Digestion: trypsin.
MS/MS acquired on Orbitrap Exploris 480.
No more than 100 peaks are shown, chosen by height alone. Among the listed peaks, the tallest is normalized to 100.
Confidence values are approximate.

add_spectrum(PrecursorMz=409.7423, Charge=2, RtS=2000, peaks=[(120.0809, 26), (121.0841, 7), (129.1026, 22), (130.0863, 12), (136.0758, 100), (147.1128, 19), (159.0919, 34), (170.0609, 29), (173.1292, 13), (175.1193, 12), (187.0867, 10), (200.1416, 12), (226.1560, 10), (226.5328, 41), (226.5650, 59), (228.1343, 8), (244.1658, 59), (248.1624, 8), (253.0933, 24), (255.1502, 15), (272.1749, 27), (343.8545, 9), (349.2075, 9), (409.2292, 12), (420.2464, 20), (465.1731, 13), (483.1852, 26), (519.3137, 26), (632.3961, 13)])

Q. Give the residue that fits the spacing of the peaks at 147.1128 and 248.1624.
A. They sit 101.0496 apart, and that matches threonine (T) (residue mass 101.0477).

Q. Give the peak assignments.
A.
159.0919 → imm(W)
272.1749 → a2
519.3137 → y5
129.1026 → y1-18
420.2464 → y4
147.1128 → y1
632.3961 → y6
130.0863 → y1-17
349.2075 → y3
248.1624 → y2

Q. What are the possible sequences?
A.
#1 WIVATTK | confident

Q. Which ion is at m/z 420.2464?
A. m/z 420.2464 is assigned as y4, that is, the last 4 residues (ATTK), charge 1+.

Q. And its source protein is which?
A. VID27 cytoplasmic protein (FOMPIDRAFT_1028616, S8FRB9, Fomitopsis schrenkii), residues 596 to 602.

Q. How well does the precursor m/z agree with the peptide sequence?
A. The calculated m/z comes out at 409.7422, for an error of +0.3 ppm.

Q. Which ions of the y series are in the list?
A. y1, y2, y3, y4, y5 and y6.